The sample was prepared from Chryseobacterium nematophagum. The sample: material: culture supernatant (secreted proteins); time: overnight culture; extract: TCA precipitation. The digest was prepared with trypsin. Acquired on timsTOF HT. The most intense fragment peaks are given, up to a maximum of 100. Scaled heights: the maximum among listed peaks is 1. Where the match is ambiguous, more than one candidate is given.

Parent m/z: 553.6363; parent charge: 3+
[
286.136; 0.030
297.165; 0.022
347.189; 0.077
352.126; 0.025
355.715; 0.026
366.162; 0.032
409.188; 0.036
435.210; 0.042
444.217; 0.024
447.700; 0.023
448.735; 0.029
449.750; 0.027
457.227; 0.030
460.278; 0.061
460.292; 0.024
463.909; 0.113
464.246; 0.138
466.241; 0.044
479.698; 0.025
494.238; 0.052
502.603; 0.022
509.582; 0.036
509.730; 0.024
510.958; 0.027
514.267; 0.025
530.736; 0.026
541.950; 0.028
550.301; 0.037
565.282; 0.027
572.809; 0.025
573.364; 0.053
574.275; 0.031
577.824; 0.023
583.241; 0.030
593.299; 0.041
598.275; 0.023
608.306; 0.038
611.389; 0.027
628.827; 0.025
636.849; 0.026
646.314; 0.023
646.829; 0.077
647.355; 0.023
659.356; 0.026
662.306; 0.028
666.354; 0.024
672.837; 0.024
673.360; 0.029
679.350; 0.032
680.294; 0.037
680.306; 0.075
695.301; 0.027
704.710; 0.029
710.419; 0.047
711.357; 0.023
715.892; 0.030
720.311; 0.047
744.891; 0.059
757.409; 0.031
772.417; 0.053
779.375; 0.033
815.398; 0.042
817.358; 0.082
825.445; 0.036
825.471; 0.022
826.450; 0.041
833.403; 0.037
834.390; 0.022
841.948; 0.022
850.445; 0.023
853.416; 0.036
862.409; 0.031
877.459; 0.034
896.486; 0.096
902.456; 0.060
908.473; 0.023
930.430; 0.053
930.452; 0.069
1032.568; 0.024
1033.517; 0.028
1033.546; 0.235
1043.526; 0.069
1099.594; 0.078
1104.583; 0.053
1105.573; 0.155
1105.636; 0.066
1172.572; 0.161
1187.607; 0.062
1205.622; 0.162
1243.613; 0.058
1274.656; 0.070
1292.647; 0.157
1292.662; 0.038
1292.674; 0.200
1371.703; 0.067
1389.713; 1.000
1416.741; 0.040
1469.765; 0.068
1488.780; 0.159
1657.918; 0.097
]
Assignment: VAVPSTAHADHLIQ[+0.9840]AK
Assignment confidence: probable
Modified residues: deamidation on Q14
Molecular formula: C73H119N21O23
Calculated mass: 1657.8788 Da
Error: +5.0 ppm
Matched intensity: 45%
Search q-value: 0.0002
Observed mass: 1657.887 Da
Stretches of unproven order: V1-A2, Q14-K16
What each peak is: [(347.189, "y(3) +Q[+0.9840]AK"), (460.278, "y(4) +I"), (573.364, "y(5) +L"), (710.419, "y(6) +H"), (355.715, "y(6)++"), (825.445, "y(7) +D"), (896.486, "y(8) +A"), (1033.546, "y(9) +H"), (1104.583, "y(10) +A"), (1205.622, "y(11) +T"), (1292.662, "y(12) +S"), (646.829, "y(12)++"), (1389.713, "y(13) +P"), (463.909, "y(13)+++"), (1488.780, "y(14) +V"), (744.891, "y(14)++"), (1187.607, "y(11)-H2O"), (1274.656, "y(12)-H2O"), (1371.703, "y(13)-H2O"), (466.241, "b(10)-H2O++"), (494.238, "int PSTAH"), (464.246, "y(13)+++ M+1")]